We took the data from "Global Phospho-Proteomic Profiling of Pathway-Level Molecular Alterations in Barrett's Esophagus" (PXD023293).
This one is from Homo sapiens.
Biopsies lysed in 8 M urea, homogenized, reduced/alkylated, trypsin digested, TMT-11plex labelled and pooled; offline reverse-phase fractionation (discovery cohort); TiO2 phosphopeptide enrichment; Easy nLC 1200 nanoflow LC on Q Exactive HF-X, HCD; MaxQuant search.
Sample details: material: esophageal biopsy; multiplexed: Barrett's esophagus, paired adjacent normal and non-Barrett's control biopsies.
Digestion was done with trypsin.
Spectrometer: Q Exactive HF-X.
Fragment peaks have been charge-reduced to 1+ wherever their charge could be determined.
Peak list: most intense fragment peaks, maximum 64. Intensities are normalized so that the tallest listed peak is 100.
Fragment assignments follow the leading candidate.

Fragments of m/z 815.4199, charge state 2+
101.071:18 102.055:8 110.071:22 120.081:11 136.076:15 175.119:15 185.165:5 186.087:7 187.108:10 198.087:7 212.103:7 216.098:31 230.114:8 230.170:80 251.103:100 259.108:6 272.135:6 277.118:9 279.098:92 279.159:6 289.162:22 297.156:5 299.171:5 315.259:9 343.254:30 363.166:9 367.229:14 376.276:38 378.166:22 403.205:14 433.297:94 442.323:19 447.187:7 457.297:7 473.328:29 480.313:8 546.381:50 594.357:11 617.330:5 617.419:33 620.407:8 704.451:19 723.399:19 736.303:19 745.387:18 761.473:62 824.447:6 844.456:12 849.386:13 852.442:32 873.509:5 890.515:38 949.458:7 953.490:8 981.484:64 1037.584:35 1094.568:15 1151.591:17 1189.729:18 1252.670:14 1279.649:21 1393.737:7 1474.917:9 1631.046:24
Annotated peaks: 376.276 y1 +K[TMT6plex], 433.297 y2 +G, 546.381 y3 +L, 617.419 y4 +A, 704.451 y5 +S, 761.473 y6 +G, 890.515 y7 +E, 1037.584 y8 +F, 1252.670 y10 +SQ, 279.098 b2 +DY, 378.166 b3 +V, 447.187 b4-18, 251.103 a2, 187.108 internal VS, 198.087 internal SQ-18, 216.098 internal SQ, 259.108 internal FE-18, 277.118 internal FE, 363.166 internal SQF, 101.071 immonium Q, 102.055 immonium E, 120.081 immonium F, 136.076 immonium Y, 230.170 intact tag
Possible identities:
  DYVSQFEGSALGK[TMT6plex], probability 0.99
PTMs: a TMT 6/10/11-plex tag on K13 | Chemical formula: C70[13C]4H113N16[15N]O24 | Precursor error: +0.2 ppm | Explained intensity: 58% | Bonds covered: 10 of 12 | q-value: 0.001 | From protein: Apolipoprotein A-I (APOA1, P02647) | Species: Homo sapiens | Precursor neutral mass: 1628.825 Da